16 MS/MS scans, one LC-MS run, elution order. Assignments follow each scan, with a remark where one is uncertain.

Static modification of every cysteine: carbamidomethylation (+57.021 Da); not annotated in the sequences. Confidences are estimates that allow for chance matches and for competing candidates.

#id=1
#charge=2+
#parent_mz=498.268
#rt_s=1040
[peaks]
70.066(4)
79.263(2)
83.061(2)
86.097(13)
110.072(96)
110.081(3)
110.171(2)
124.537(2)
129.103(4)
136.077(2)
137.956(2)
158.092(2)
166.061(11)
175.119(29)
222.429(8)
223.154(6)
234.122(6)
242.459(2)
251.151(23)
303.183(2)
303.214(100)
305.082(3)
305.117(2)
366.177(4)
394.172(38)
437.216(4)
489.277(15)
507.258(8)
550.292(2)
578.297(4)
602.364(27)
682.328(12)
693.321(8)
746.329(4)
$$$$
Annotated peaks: y1 (175.119); y2 (303.214); y4 (489.277); y5 (602.364); b3 (394.172); b4 (507.258); b5 (578.297); b6 (693.321); y1-NH3 (158.092); a3 (366.177); int LH-CO (223.154); int LH (251.151); int HLAD (437.216); immonium L/I (86.097); immonium H (110.072)
Ranking: {"[Formyl]-DLHLADKR": "85%"}

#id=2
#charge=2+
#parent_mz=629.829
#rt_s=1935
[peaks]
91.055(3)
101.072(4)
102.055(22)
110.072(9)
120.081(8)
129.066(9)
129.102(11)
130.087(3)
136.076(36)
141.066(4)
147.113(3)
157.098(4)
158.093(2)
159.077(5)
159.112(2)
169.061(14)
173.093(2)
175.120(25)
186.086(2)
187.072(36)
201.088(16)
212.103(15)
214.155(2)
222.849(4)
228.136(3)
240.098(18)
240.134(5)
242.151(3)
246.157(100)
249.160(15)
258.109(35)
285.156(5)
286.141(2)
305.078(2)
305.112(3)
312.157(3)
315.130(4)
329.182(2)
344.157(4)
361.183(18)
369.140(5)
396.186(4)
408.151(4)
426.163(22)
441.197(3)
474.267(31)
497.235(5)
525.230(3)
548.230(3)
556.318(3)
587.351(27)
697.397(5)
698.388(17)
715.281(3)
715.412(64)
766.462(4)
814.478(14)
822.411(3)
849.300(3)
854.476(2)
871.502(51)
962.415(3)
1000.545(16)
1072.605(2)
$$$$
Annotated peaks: y1 (175.120); y2 (246.157); y3 (361.183); y4 (474.267); y5 (587.351); y6 (715.412); y7 (814.478); y8 (871.502); y9 (1000.545); b2 (187.072); b3 (258.109); y1-NH3 (158.093); y3-NH3 (344.157); y6-H2O (697.397); y6-NH3 (698.388); y8-NH3 (854.476); b2-H2O (169.061); b3-H2O (240.098); b4-H2O (369.140); b5-H2O (426.163); b6-H2O (525.230); a1 (102.055); a2 (159.077); int GA (129.066); int GV-CO (129.102); int GV (157.098); int AE-CO (173.093); int AE (201.088); int QI-CO (214.155); int VQ (228.136); int QI (242.151); int GVQ (285.156); int EGV (286.141); int GAEG (315.130); immonium Q (101.072)
Ranking: {"EGAEGVQILDAR selected as M+1": "99%"}

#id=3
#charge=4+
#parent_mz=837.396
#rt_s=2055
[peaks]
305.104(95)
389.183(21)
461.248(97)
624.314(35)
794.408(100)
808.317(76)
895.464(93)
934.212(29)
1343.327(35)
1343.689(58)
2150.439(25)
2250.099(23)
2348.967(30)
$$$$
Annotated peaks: y4 (461.248); y5 (624.314); y7 (794.408); y8 (895.464); b9 (808.317)
Ranking: {"GPHDGASDAVTTVSRPDNQPN[Deamidated]GFQTGLYGTQR selected as M+2": "40%", "GPHDGASDAVTTVSRPDN[Deamidated]QPNGFQTGLYGTQR selected as M+2": "10%"}

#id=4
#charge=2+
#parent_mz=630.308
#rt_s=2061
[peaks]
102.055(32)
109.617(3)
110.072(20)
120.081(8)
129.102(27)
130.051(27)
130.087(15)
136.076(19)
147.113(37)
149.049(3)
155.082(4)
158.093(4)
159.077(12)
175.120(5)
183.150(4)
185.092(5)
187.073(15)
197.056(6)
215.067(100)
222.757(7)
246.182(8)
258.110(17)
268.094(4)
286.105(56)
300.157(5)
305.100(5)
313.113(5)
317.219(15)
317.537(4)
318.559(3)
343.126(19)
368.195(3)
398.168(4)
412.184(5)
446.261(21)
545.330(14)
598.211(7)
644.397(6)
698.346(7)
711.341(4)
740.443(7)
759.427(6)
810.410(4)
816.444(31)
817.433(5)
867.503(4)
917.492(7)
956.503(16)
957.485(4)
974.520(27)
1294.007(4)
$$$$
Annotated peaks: y1 (147.113); y2 (246.182); y3 (317.219); y4 (446.261); y5 (545.330); y6 (644.397); y7 (759.427); y8 (816.444); y9 (917.492); y10 (974.520); b2 (215.067); b3 (286.105); b4 (343.126); y1-H2O (129.102); y1-NH3 (130.087); y10-H2O (956.503); y10-NH3 (957.485); b2-H2O (197.056); b3-H2O (268.094); b7-H2O (598.211); a2 (187.073); a3 (258.110); int GT (159.077); int VEA (300.157); immonium E (102.055)
Ranking: {"[Formyl]-GEAGTGDVVEAVK": "90%"}

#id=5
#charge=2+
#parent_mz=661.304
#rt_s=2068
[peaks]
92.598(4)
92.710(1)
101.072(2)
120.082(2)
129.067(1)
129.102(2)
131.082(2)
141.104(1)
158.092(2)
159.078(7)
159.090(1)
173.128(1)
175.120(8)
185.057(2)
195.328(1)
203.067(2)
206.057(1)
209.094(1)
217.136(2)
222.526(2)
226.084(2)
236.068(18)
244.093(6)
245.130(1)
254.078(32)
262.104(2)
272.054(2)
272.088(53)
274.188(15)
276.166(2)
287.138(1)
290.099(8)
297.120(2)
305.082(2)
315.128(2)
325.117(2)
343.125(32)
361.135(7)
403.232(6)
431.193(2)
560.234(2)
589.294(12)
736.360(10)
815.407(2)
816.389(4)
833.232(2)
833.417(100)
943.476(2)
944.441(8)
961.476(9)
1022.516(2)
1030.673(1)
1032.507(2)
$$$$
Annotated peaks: y1 (175.120); y2 (274.188); y3 (403.232); y5 (589.294); y6 (736.360); y7 (833.417); y8 (961.476); y9 (1032.507); b2 (203.067); b3 (290.099); b4 (361.135); y1-NH3 (158.092); y7-H2O (815.407); y7-NH3 (816.389); y8-NH3 (944.441); b2-H2O (185.057); b3-H2O (272.088); b4-H2O (343.125); a3 (262.104); int SA-CO (131.082); int SA (159.078); int PF-CO (217.136); int PF (245.130); int SAQ (287.138); int PFGE (431.193); int PFGEE (560.234); immonium Q (101.072); immonium F (120.082)
Ranking: {"[Formyl]-SSSAQPFGEEVR": "85%"}

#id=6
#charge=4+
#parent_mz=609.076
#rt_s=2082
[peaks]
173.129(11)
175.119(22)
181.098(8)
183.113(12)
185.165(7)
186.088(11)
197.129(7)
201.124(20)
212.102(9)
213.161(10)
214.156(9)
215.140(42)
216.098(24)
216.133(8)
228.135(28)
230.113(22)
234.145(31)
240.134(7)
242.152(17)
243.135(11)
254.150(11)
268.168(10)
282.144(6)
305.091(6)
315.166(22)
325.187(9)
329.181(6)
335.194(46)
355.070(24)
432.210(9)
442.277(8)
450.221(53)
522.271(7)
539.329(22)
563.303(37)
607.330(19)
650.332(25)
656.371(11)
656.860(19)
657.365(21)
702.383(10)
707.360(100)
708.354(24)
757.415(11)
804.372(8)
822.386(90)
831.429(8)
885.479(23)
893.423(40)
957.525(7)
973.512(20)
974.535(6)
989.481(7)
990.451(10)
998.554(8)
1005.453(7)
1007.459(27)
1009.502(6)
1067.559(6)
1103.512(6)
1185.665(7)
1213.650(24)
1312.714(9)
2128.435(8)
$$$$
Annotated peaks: y2 (234.145); y3 (335.194); y4 (450.221); y5 (563.303); y6 (650.332); y7 (707.360); y8 (822.386); y9 (893.423); y10 (1007.459); b5 (656.371); b6 (757.415); b7 (885.479); b8 (998.554); b11 (1213.650); b11++ (607.330); b12 (1312.714); b12++ (656.860); y2-H2O (216.133); y4-H2O (432.210); y8-H2O (804.372); y10-NH3 (990.451); y11-NH3 (1103.512); a11 (1185.665); int IS-CO (173.129); int IS-H2O (183.113); int VI-CO (185.165); int NA (186.088); int LT-H2O (197.129); int IS (201.124); int TQ-H2O (212.102); int VI (213.161); int LT (215.140); int SGA (216.098); int IN (228.135); int TQ (230.113); int EL (243.135); int SGAV (315.166); int QIS (329.181); b12++ M+1 (657.365)
Ranking: {"KREELTQISGAVINADGSIDTSK selected as M+1": "99%"}

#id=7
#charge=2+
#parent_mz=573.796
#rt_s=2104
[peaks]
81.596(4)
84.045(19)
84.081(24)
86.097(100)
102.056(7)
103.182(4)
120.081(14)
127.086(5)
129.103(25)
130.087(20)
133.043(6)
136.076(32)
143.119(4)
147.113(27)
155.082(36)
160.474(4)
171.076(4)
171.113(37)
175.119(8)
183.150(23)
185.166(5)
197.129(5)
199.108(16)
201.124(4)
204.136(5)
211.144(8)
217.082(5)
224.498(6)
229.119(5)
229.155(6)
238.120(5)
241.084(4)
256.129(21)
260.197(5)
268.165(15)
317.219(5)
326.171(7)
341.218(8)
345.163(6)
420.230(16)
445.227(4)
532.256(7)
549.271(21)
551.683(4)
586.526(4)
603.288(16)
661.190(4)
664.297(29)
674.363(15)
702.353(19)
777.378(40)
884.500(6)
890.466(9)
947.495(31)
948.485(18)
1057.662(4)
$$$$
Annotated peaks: y1 (147.113); y2 (260.197); y3 (420.230); y4 (549.271); y5 (664.297); y6 (777.378); y7 (890.466); y8 (947.495); b2 (199.108); b3 (256.129); y1-H2O (129.103); y1-NH3 (130.087); b3-H2O (238.120); a2 (171.113); int PG-CO (127.086); int PG (155.082); int LD-CO (201.124); int LD (229.119); int PGL (268.165); immonium E-H2O (84.045); immonium K-NH3 (84.081); immonium L/I (86.097); immonium E (102.056); immonium C(cam) (133.043)
Ranking: {"TPGLLDECLK selected as M+1": "99%"}

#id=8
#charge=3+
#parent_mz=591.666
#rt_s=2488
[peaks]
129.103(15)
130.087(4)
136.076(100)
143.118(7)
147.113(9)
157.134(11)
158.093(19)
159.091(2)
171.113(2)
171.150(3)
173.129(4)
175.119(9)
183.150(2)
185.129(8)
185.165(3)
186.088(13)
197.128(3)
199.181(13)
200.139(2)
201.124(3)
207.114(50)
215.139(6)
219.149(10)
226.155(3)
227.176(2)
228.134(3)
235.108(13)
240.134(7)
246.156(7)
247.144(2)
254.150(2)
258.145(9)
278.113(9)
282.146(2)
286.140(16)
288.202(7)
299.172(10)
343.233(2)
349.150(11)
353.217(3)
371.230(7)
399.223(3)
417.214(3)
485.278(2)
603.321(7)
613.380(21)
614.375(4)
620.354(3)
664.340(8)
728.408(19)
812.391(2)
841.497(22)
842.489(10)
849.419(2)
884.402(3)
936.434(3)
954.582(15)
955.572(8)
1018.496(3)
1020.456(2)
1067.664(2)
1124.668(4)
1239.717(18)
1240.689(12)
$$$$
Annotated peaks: y1 (147.113); y3 (343.233); y5 (613.380); y6 (728.408); y7 (841.497); y8 (954.582); y9 (1067.664); y10 (1124.668); y11 (1239.717); y11++ (620.354); b2 (235.108); b3 (349.150); y1-H2O (129.103); y1-NH3 (130.087); a2 (207.114); int GL-CO (143.118); int AL-CO (157.134); int NA-CO (158.093); int GL (171.113); int AL (185.129); int NA (186.088); int PV (197.128); int LL-CO (199.181); int LL (227.176); int YN (278.113); int LN[Deamidated]G (286.140); int NAL (299.172); int LN[Deamidated]GL (399.223); immonium Y (136.076)
Ranking: {"AYNALN[Deamidated]GLLIDNRPVK selected as M+1": "90%"}

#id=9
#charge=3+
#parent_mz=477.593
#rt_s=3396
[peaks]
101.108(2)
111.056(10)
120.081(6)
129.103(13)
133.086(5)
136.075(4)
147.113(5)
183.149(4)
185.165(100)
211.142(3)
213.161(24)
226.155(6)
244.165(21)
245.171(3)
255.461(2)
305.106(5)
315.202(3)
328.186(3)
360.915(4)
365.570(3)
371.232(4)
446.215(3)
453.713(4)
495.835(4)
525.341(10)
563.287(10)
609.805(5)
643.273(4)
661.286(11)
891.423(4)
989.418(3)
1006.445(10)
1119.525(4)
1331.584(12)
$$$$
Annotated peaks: y1 (147.113); y2 (244.165); y3 (315.202); y5 (525.341); y8 (891.423); y8++ (446.215); y9 (1006.445); y10 (1119.525); y11++ (609.805); b2 (213.161); y1-H2O (129.103); y2-H2O (226.155); y6-NH3 (661.286); y9-NH3 (989.418); a2 (185.165); int PL-CO (183.149); int PL (211.142); int VID (328.186); immonium K (101.108)
Ranking: {"VIVIDVNDPLAPK with a calcium ion in place of two protons (+37.947 Da) (unlocalised)": "90%"}

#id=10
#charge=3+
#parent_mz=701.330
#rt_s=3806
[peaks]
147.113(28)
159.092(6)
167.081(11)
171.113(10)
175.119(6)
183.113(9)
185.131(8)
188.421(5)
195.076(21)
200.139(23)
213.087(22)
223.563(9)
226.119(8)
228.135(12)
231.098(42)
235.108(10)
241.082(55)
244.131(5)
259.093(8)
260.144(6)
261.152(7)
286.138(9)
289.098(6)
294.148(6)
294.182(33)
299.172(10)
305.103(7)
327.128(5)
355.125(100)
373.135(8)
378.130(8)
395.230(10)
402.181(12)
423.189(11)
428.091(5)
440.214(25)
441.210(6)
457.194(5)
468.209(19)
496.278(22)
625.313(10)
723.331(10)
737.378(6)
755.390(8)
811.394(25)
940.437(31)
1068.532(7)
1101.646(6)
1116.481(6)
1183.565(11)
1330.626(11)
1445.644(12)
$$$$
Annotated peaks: y1 (147.113); y2 (294.182); y3 (395.230); y4 (496.278); y5 (625.313); y6 (811.394); y7 (940.437); y8 (1068.532); y9 (1183.565); y10 (1330.626); y11 (1445.644); y11++ (723.331); b2 (259.093); b3 (373.135); b2-H2O (241.082); b3-H2O (355.125); b4-H2O (468.209); a2 (231.098); int AV (171.113); int NL-CO (200.139); int NL (228.135); int DK (244.131); int AVD (286.138); int NLA (299.172); int DFD (378.130); immonium W (159.092)
Ranking: {"EENLAVDFDKEWETTFK selected as M+1": "99%"}

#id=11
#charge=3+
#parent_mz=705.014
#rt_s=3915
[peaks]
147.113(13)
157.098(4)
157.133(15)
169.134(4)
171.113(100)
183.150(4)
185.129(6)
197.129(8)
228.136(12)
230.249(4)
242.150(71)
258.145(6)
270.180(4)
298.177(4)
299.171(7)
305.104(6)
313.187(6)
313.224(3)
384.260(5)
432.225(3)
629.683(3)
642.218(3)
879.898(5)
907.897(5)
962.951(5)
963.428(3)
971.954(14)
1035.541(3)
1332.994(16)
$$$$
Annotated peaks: nothing assigned
Ranking: no confident match

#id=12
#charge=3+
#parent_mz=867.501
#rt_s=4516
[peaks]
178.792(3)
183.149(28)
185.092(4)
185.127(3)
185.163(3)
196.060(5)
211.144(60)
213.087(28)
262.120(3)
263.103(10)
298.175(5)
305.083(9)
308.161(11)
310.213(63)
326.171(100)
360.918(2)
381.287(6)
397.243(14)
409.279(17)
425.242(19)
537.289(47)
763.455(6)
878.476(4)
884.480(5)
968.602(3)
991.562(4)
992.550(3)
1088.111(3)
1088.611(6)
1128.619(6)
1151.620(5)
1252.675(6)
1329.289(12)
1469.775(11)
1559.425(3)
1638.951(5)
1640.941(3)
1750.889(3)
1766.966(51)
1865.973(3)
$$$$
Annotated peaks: y4 (537.289); y6 (763.455); y7 (878.476); y8 (991.562); y9 (1128.619); y12 (1469.775); y15 (1766.966); y19++ (1088.111); b2 (213.087); b3 (326.171); b4 (425.242); b3-H2O (308.161); a2 (185.092); a3 (298.175); a4 (397.243); int PL-CO (183.149); int PL (211.144); int PLV (310.213); int VPLV (409.279); y19++ M+1 (1088.611)
Ranking: {"DPLVPLVVPTVNLNHLDLIPHQR selected as M+1": "85%"}

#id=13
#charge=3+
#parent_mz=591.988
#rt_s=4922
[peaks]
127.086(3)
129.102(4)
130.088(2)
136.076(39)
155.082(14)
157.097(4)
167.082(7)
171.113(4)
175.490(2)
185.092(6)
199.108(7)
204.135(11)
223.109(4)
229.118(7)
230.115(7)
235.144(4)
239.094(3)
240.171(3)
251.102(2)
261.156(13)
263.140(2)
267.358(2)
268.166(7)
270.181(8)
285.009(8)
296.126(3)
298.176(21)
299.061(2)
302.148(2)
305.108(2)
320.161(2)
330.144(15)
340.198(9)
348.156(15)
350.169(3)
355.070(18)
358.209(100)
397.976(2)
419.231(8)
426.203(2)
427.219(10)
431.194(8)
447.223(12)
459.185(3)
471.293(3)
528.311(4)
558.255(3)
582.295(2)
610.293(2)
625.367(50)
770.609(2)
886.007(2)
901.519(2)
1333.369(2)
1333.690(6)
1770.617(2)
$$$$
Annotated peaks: y2 (204.135); y3 (261.156); y4 (358.209); y5 (471.293); y6 (528.311); y7 (625.367); y9 (901.519); b2 (199.108); b3 (298.176); b4 (427.219); y1-H2O (129.102); y1-NH3 (130.088); y4-H2O (340.198); a2 (171.113); a3 (270.181); int PG-CO (127.086); int PG (155.082); int PS-CO (157.097); int PS-H2O (167.082); int PS (185.092); int SY-CO (223.109); int VE (229.118); int YV-CO (235.144); int SY (251.102); int YV (263.140); int LPG (268.166); int PSY-H2O (330.144); int PSY (348.156); int SYV (350.169); int YVY (426.203); int PSYV (447.223); immonium Y (136.076)
Ranking: {"[Formyl]-GLVEPSYVYLPGIPGGK": "85%"}

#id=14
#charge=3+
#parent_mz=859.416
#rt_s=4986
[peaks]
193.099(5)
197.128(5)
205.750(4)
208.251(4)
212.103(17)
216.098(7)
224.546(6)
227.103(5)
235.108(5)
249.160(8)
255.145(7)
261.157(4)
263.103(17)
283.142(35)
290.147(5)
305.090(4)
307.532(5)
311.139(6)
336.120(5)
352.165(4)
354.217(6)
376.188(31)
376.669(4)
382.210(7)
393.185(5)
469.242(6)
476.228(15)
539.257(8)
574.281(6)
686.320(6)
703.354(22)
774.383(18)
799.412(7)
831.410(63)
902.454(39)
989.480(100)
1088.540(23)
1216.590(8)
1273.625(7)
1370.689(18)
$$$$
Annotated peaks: y2 (290.147); y3 (476.228); y5 (703.354); y6 (774.383); y7 (831.410); y8 (902.454); y9 (989.480); y10 (1088.540); y12 (1216.590); y13 (1273.625); y14 (1370.689); b2 (263.103); b3 (376.188); b4 (539.257); b5 (686.320); b6 (799.412); a2 (235.108); int PGG (212.103); int SAG (216.098); int APGG (283.142); int YF (311.139); int GYD (336.120); int PGGAV (382.210); int PGGAVS (469.242)
Ranking: {"FDLYFLGYDAPGGAVSAGANLWDR selected as M+1": "99%"}

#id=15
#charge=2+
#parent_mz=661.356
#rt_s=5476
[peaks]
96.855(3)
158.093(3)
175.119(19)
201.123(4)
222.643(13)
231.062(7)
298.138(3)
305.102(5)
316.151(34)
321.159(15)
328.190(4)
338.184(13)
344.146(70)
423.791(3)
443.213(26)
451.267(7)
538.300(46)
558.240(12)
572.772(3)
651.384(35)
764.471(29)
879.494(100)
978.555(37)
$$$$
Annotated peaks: y1 (175.119); y2 (338.184); y3 (451.267); y4 (538.300); y5 (651.384); y6 (764.471); y7 (879.494); y8 (978.555); b2 (231.062); b3 (344.146); b4 (443.213); b5 (558.240); y1-NH3 (158.093); y2-NH3 (321.159); a3 (316.151); int LS (201.123); int DLV (328.190)
Ranking: {"[Formyl]-SDLVDLLSLYR": "90%"}

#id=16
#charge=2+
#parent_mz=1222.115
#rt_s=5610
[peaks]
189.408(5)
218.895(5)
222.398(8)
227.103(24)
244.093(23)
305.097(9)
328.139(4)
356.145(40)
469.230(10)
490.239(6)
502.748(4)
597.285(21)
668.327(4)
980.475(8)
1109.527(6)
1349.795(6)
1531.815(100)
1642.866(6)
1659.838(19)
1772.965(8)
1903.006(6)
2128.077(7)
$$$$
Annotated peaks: y3 (490.239); y7 (980.475); y8 (1109.527); y12 (1531.815); y14 (1772.965); y17 (2128.077); b2 (244.093); y13-NH3 (1642.866); int PE (227.103); int PEE (356.145); int PEEL (469.230); int PEELQ (597.285)
Ranking: {"DQAPEELQPLVLEFETLWER selected as M+1": "90%"}

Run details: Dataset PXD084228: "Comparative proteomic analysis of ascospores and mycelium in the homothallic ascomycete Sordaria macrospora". The sample material stems from Sordaria macrospora. Mycelium (liquid SWG, 4 days) or ascospores (solid SWG, 9-12 days) ground in liquid nitrogen, lysed; 12% SDS-PAGE lanes cut into 6 slices, in-gel digestion, C18 STAGE tips; nanoLC C18 on Q Exactive HF, data-dependent top-10 HCD. Experimental condition: genotype: wild type; medium: SWG medium. Protein cleavage by trypsin. Instrument and fragmentation method: Q Exactive HF, HCD.